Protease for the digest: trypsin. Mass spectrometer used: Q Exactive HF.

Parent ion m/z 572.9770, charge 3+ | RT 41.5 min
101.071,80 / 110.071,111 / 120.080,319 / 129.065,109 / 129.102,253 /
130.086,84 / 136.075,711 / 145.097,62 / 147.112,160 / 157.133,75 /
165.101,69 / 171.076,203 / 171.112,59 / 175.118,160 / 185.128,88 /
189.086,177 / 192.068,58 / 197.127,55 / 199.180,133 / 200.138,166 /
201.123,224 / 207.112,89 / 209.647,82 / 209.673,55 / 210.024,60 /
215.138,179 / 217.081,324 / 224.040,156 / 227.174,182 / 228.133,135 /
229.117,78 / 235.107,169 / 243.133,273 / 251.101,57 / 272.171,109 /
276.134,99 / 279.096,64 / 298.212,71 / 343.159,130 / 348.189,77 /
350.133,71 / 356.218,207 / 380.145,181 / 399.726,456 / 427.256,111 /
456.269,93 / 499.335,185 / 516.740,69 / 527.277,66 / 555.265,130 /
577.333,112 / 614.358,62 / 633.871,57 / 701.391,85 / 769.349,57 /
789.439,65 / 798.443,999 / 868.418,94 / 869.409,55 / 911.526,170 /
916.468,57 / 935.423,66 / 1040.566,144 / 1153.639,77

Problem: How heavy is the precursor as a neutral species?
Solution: From (m/z − 1.00728) × 3 we get 1715.909 Da.

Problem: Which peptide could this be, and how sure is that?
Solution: TDYALLEIPSDKVPR
Assignment confidence: high, 99%

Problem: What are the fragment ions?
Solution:
immonium Y 136.08
internal-AL-CO 157.13
y1 175.12
internal-AL 185.13
a2 189.09
internal-VP 197.13
internal-LL-CO 199.18
internal-YA-CO 207.11
internal-LE-CO 215.14
b2 217.08
internal-LL 227.17
internal-YA 235.11
internal-LE 243.13
internal-DY-CO 251.10
y2 272.17
internal-DY 279.10
internal-ALL 298.21
internal-YAL 348.19
internal-DYA 350.13
internal-LLE 356.22
b3 380.15
y7++ 399.73
internal-ALLE 427.26
y8++ 456.27
y4 499.34
internal-PSDKV 527.28
y10++ 577.33
y5 614.36
y11++ 633.87
y6 701.39
y7 798.44
y8 911.53
y9 1040.57

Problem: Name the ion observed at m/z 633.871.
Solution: m/z 633.871 is assigned as y11++, that is, the last 11 residues (LLEIPSDKVPR), charge 2+.

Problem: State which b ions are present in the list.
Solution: b2 and b3.

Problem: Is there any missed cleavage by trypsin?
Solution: 1 found, after K12.